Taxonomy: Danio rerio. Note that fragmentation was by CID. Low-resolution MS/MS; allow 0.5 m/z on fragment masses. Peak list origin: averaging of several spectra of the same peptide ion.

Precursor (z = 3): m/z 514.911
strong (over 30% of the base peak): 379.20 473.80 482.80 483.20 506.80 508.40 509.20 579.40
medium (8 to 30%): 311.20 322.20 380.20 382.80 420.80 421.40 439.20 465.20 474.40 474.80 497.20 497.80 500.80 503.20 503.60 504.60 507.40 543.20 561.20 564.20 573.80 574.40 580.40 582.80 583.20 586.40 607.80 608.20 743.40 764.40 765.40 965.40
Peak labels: {"311.20": "b3-H2O+", "322.20": "y2+", "379.20": "y3+", "380.20": "y3+ isotope", "382.80": "y7++", "473.80": "b9-H2O++ or y9-H2O++", "482.80": "y9++ or b9++", "508.40": "y4+", "509.20": "parent-H2O+++", "573.80": "b11-H2O++", "579.40": "y5+", "580.40": "y5+ isotope", "582.80": "b11++", "607.80": "y11++", "764.40": "y7+", "765.40": "y7+ isotope"}
Rank 1: EAQSYSLNAAEGFR
ID confidence: very high
Also possible: none in contention
Modifications: none; Elemental formula: C66H99N19O24; Bond coverage: 6 of 13